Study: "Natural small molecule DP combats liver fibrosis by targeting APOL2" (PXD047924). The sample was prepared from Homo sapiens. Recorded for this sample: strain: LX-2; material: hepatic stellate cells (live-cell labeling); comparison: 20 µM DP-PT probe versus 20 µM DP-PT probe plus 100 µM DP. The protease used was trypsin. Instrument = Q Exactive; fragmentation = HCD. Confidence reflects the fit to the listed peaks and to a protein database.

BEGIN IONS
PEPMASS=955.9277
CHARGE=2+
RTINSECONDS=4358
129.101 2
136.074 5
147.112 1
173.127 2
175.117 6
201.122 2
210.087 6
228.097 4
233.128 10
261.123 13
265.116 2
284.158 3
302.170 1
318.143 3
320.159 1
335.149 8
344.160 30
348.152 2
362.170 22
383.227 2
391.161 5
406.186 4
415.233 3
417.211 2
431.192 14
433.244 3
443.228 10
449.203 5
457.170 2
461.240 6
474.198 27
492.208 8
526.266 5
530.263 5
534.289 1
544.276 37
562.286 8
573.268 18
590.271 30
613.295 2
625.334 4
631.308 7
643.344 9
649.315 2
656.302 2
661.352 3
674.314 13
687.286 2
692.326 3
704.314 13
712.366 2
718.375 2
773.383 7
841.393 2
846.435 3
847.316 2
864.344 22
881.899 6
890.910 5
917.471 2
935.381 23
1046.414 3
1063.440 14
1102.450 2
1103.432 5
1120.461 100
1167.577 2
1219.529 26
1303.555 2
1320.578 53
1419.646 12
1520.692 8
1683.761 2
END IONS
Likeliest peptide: [Carbamyl]-SPYTVTVGQAC[Carbamidomethyl]NPSAC[Carbamidomethyl]R, probability 0.90
Calculated monoisotopic mass: 1909.8411 Da
Backbone bonds with an ion: 15 of 16
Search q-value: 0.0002
Precursor neutral mass: 1909.841 Da
Ion assignments:
136.074 imm(Y)
173.127 TV-CO internal
175.117 y1
201.122 TV internal
210.087 b2-H2O
228.097 b2
233.128 PY-CO internal
261.123 PY internal
265.116 YT internal
284.158 TVT-H2O internal
302.170 TVT internal
335.149 y2
344.160 PYT-H2O internal
362.170 PYT internal
391.161 b3
406.186 y3
461.240 PYTV internal
474.198 b4-H2O
492.208 b4
562.286 PYTVT internal
573.268 b5-H2O
590.271 y5
661.352 PYTVTV internal
674.314 b6-H2O
687.286 y6-NH3
692.326 b6
704.314 y6
773.383 b7-H2O
847.316 y7-NH3
864.344 y7
881.899 y16-H2O(2+)
890.910 y16(2+)
935.381 y8
1046.414 y9-NH3
1063.440 y9
1102.450 y10-H2O
1103.432 y10-NH3
1120.461 y10
1219.529 y11
1320.578 y12
1419.646 y13
1520.692 y14
1683.761 y15